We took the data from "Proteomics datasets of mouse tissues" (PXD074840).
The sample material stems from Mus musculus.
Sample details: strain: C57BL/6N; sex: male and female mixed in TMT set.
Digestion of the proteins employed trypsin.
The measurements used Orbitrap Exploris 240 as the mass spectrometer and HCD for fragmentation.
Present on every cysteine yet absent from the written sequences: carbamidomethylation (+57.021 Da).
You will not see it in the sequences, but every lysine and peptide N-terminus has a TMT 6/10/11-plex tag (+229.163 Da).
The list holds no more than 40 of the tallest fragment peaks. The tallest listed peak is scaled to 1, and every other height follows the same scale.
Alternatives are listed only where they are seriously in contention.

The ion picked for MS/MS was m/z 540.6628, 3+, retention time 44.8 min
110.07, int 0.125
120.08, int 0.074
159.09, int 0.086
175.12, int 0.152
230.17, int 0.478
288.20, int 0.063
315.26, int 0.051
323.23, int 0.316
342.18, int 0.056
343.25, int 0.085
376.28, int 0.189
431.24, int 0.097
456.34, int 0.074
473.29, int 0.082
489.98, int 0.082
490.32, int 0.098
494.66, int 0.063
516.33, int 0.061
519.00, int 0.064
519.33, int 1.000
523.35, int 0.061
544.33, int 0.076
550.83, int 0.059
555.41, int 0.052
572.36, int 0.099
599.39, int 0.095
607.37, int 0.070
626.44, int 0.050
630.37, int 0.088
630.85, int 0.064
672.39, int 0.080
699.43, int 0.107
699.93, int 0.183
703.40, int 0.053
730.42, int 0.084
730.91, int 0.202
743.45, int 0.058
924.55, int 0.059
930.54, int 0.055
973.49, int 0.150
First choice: LIVAM[+15.9949]MKPSR (confidence 0.55); else LIVAMM[+15.9949]KPSR (confidence 0.45)
Too few site-determining ions to place the modification firmly.
Protein: Annexin A5 (Anxa5, P48036); Species: Mus musculus; Observed mass: 1618.967 Da
Peaks accounted for (first sequence):
175.12 → y1
230.17 → intact tag
315.26 → a1
342.18 → y3-NH3
343.25 → b1
456.34 → b2
519.33 → parent-CH4SO^3
555.41 → b3
626.44 → b4
630.37 → y9-H2O^2
630.85 → y9-NH3^2
699.43 → y4-NH3
930.54 → y6-CH4SO